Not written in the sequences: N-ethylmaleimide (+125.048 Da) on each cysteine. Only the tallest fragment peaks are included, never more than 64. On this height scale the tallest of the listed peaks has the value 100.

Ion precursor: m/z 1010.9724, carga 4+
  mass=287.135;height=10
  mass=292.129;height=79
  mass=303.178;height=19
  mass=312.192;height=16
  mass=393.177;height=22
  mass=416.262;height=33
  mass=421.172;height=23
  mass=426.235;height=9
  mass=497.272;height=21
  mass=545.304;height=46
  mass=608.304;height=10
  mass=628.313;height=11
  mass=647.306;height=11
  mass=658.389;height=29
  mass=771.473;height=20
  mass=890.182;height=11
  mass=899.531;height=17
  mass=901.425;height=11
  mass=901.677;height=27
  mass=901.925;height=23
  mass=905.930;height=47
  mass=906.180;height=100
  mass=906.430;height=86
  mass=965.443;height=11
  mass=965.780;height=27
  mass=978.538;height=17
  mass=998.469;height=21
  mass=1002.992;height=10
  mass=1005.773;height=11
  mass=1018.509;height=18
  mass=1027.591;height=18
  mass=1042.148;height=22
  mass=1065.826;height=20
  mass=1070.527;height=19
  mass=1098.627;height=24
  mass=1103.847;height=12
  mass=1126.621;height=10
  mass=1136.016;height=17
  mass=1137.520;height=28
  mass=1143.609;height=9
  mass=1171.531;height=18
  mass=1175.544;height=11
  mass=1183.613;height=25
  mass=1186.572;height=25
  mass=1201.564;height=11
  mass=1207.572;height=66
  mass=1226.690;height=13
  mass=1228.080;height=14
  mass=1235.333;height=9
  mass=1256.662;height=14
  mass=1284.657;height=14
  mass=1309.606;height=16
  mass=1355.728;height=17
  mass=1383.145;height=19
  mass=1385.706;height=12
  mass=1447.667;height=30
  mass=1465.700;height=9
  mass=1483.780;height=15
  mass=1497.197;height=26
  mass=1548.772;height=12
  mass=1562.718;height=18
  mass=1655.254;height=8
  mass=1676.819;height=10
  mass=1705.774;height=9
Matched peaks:
m/z 1018.509: y8
m/z 647.306: y10++ +M(+15.99)Q
m/z 1136.016: y18++
m/z 1171.531: y19++ +A
m/z 1228.080: y20++ +L
m/z 1309.606: y21++ +Y
m/z 1383.145: y22++ +F
m/z 1447.667: y23++ +E
m/z 965.443: y23+++
m/z 1497.197: y24++ +V
m/z 998.469: y24+++
m/z 1562.718: y25++ +M
m/z 1042.148: y25+++
m/z 1065.826: y26+++ +A
m/z 1655.254: y27++ +N
m/z 1103.847: y27+++
m/z 1705.774: y28++ +T
m/z 1137.520: y28+++
m/z 1207.572: y30+++ +PL
m/z 292.129: b3 +GYA
m/z 421.172: b4 +E
m/z 393.177: a4
m/z 287.135: internal TNA
m/z 312.192: internal PLT
m/z 426.235: internal PLTN
m/z 497.272: internal PLTNA
m/z 628.313: internal PLTNAM
m/z 965.780: y23+++ isotope
Candidate: GYAEPLTNAMVEFYLASQDRFTQDM(+15.99)QPHYVYSPR, probability 0.90
Calculated mass: 4039.8509 Da; Error: +2.4 ppm; Backbone bonds with an ion: 15 of 33; Measured neutral mass: 4039.860 Da; Residues whose order the peaks leave open: G1-A3, P5-L6, S17-D24, M25-Q26, P27-R34

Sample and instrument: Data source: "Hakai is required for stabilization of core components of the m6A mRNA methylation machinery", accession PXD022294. The sample was sourced from Drosophila melanogaster. Protease for the digest: trypsin. Acquisition details: instrument Q Exactive Plus, fragmentation HCD.